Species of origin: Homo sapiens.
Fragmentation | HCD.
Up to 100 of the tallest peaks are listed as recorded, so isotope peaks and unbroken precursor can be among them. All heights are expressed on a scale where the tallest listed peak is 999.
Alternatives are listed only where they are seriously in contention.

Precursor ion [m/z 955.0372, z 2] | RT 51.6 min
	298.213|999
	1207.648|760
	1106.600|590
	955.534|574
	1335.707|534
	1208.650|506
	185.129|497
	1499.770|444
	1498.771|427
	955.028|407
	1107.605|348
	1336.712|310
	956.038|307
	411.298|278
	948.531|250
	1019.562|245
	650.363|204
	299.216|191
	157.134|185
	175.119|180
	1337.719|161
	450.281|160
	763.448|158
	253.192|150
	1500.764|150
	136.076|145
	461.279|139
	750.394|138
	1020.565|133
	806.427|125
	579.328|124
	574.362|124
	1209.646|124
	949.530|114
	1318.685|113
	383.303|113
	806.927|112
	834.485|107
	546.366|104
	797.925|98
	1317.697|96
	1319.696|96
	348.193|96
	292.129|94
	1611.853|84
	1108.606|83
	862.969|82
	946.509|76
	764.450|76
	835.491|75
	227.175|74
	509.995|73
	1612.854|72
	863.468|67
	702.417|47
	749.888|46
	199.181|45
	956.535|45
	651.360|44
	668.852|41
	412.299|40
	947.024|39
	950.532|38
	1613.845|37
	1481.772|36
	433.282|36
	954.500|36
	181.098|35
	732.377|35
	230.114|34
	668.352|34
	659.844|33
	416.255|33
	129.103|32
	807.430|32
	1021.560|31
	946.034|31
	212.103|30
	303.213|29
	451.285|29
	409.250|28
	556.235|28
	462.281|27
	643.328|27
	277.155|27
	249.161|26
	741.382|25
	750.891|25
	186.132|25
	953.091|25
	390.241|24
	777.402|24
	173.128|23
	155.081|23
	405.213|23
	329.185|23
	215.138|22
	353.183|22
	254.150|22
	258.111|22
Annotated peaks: b(3) (298.21), y(11) (1207.65), y(10) (1106.60), precursor(2+) isotope (955.53), y(12) (1335.71), y(11) isotope (1208.65), b(2) (185.13), y(13) isotope (1499.77), y(13) (1498.77), precursor(2+) (955.03), y(10) isotope (1107.61), y(12) isotope (1336.71), precursor(2+) 2nd isotope (956.04), b(4) (411.30), y(8) (948.53), y(9) (1019.56), y(5) (650.36), b(3) isotope (299.22), a(2) (157.13), y(1) (175.12), y(12) 2nd isotope (1337.72), y(3) (450.28), y(6) (763.45), y(13) 2nd isotope (1500.76), imm(Y) (136.08), y(9) isotope (1020.57), y(14)(2+) (806.43), y(4) (579.33), b(5) (574.36), y(11) 2nd isotope (1209.65), y(8) isotope (949.53), y(12)-NH3 (1318.69), a(4) (383.30), y(14)(2+) isotope (806.93), y(7) (834.49), a(5) (546.37), y(14)-NH3(2+) (797.93), y(12)-H2O (1317.70), y(12)-NH3 isotope (1319.70), int. YQ (292.13), y(14) (1611.85), y(10) 2nd isotope (1108.61), y(15)(2+) (862.97), y(6) isotope (764.45), y(7) isotope (835.49), int. LL (227.18), y(14) isotope (1612.85), y(15)(2+) isotope (863.47), b(6) (702.42), y(13)(2+) (749.89), int. LL-CO (199.18), precursor(2+) 3rd isotope (956.54), y(12)(2+) isotope (668.85), b(4) isotope (412.30), y(8) 2nd isotope (950.53), y(14) 2nd isotope (1613.85), int. QT (230.11), y(12)(2+) (668.35), y(12)-NH3(2+) (659.84), y(14)(2+) 2nd isotope (807.43), precursor-H2O(2+) (946.03), int. QT-H2O (212.10), y(2) (303.21), y(3) isotope (451.29), int. LY (277.16), int. LY-CO (249.16), y(13)-NH3(2+) (741.38), b(2) isotope (186.13), int. LLY (390.24), int. LYQ (405.21)
ID: ALLLYQTSANALAEFKR
Confidence: confident, 99%
Elemental formula: C87H141N23O25
Calculated monoisotopic mass: 1908.0469 Da
Share of listed intensity explained: 90%
Protein's organism: Homo sapiens
Precursor neutral mass: 1908.060 Da